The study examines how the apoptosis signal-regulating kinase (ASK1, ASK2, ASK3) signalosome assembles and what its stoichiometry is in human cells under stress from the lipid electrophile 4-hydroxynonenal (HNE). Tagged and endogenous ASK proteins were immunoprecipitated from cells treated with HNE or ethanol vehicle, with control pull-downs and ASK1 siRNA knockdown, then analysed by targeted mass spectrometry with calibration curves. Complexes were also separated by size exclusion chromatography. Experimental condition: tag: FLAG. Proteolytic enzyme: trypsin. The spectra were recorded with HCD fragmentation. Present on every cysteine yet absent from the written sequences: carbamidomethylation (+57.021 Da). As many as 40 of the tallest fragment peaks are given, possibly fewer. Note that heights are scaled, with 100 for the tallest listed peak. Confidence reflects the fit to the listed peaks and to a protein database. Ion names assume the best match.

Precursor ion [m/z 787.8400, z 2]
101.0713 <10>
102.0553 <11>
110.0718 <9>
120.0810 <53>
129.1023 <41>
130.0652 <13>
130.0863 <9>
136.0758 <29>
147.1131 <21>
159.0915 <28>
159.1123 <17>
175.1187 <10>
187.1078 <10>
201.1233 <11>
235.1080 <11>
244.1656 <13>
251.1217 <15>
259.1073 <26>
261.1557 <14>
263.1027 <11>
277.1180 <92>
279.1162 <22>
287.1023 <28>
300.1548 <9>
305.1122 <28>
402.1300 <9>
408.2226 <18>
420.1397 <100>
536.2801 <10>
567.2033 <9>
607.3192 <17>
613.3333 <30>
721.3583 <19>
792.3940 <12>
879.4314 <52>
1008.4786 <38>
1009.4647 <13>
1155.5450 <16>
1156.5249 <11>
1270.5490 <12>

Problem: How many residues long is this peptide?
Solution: The peptide is 13 residues long.

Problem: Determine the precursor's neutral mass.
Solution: From (m/z − 1.00728) × 2 we get 1573.665 Da.

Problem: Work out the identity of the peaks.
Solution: y1 at 147.1131 | y2 at 261.1557 | y3 at 408.2226 | y4 at 536.2801 | y5 at 607.3192 | y6 at 721.3583 | y7 at 792.3940 | y8 at 879.4314 | y9 at 1008.4786 | y10 at 1155.5450 | y11 at 1270.5490 | b2 at 305.1122 | b3 at 420.1397 | b4 at 567.2033 | y1-H2O at 129.1023 | y1-NH3 at 130.0863 | b2-H2O at 287.1023 | b3-H2O at 402.1300 | a2 at 277.1180 | int(FD-CO) at 235.1080 | int(FD) at 263.1027 | imm. Q at 101.0713 | imm. E at 102.0553 | imm. F at 120.0810

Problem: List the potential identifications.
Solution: (ac)-DFDFESANAQFNK
Match probability: 99%
Other contenders: nothing close

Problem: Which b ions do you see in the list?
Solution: b2, b3 and b4.

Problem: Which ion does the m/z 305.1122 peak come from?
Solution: m/z 305.1122 is b2: the first 2 residues (DF), charge 1+.

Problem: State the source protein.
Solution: Protein LSM14 homolog A (LSM14A, Q8ND56), residues 295 to 307.

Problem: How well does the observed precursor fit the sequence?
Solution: Calculation gives m/z 787.8415, hence an error of -1.9 ppm.